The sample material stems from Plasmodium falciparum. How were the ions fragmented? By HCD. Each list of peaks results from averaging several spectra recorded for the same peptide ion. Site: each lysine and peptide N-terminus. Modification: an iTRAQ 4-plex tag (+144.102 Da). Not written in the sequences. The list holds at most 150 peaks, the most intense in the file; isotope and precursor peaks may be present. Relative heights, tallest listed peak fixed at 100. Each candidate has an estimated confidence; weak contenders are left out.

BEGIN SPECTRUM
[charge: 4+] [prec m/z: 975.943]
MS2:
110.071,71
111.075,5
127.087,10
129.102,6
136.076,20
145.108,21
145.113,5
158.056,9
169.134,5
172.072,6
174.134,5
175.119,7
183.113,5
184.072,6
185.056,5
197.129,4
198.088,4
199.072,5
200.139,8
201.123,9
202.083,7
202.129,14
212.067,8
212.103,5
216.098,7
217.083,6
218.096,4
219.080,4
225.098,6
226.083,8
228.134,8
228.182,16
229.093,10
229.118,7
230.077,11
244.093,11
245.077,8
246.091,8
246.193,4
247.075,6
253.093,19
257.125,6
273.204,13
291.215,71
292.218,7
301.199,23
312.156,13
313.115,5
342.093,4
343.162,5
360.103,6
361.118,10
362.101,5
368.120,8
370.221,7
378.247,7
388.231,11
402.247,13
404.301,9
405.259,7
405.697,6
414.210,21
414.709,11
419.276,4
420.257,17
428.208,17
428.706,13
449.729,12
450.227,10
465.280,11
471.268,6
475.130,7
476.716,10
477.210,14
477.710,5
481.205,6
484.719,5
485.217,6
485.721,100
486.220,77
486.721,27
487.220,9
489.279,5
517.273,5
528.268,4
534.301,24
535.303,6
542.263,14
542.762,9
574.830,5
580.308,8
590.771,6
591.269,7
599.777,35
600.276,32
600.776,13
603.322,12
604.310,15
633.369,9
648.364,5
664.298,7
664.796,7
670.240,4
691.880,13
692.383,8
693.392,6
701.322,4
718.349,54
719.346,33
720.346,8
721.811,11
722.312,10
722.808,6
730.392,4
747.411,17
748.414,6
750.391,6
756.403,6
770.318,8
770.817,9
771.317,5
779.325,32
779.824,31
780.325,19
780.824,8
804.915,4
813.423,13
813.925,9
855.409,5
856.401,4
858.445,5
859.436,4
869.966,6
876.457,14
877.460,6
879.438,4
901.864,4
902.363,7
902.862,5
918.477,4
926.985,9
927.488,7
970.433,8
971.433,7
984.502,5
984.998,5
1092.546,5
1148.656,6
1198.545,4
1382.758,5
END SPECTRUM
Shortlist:
1) GVSTNDHDLDEDDMNMDNINESFKENVNEK, probability 99%
Mods: only the fixed ones | Order not fixed by the main ion series: M14-N15
Fragment annotation: {"485.721": "b8^2", "486.220": "b8^2 M+1", "291.215": "y1", "110.071": "imm. H", "718.349": "b6", "599.777": "b10^2", "719.346": "b6 M+1", "600.276": "b10^2 M+1", "779.325": "b13^2", "779.824": "b13^2 M+1", "486.721": "b8^2 M+2", "534.301": "y3", "301.199": "b2", "145.108": "tag ion", "253.093": "internal DH", "780.325": "b13^2 M+2", "747.411": "y5", "428.208": "b7^2", "420.257": "y2", "202.129": "b1", "477.210": "b8-NH3^2", "542.263": "b9^2", "876.457": "y6", "402.247": "y2-H2O", "600.776": "b10^2 M+2", "273.204": "a2", "691.880": "y9^2", "813.423": "y11^2", "428.706": "b7^2 M+1", "603.322": "b5", "230.077": "internal ND", "721.811": "b12^2", "388.231": "b3", "244.093": "internal NE", "722.312": "b12^2 M+1", "361.118": "internal DMN", "476.716": "b8-H2O^2", "633.369": "y4", "926.985": "y13^2", "813.925": "y11^2 M+1", "770.817": "b13-NH3^2", "542.762": "b9^2 M+1", "487.220": "b8^2 M+3", "201.123": "internal DL-CO", "245.077": "internal DE", "720.346": "b6 M+2", "246.091": "internal MN", "226.083": "internal NE-H2O", "228.134": "internal NI", "580.308": "y12^3", "780.824": "b13^2 M+3", "368.120": "internal DHD", "970.433": "b8", "770.318": "b13-H2O^2", "692.383": "y9^2 M+1", "200.139": "internal NI-CO", "591.269": "b10-NH3^2", "292.218": "y1 M+1", "902.363": "b15^2 M+1", "370.221": "b3-H2O", "664.298": "b11^2", "927.488": "y13^2 M+1", "229.118": "internal DL", "971.433": "b8 M+1", "216.098": "internal TN", "475.130": "internal DEDD", "664.796": "b11^2 M+1", "202.083": "internal ND-CO", "1148.656": "y7", "481.205": "internal DHDL", "722.808": "b12^2 M+2", "247.075": "internal DM", "590.771": "b10-H2O^2", "360.103": "internal DED", "225.098": "internal DH-CO", "471.268": "b4-H2O", "535.303": "y3 M+1", "748.414": "y5 M+1", "877.460": "y6 M+1", "756.403": "y10^2", "869.966": "y12^2", "217.083": "internal ES", "771.317": "b13-NH3^2 M+1", "574.830": "y7^2", "362.101": "internal DDM", "477.710": "b8-NH3^2 M+1", "174.134": "a1", "517.273": "y3-NH3", "489.279": "b4", "858.445": "y6-H2O", "343.162": "internal DNI", "1382.758": "y9", "111.075": "imm. H M+1", "199.072": "internal ES-H2O", "902.862": "b15^2 M+2", "855.409": "b7", "648.364": "y8^2", "984.502": "y14^2", "984.998": "y14^2 M+1", "901.864": "b15^2", "342.093": "internal DED-H2O", "219.080": "internal DM-CO", "856.401": "b7 M+1", "859.436": "y6-NH3", "701.322": "b6-NH3", "804.915": "y11-NH3^2", "1198.545": "b10", "730.392": "y5-NH3", "198.088": "internal TN-H2O", "218.096": "internal MN-CO", "918.477": "y13-NH3^2"}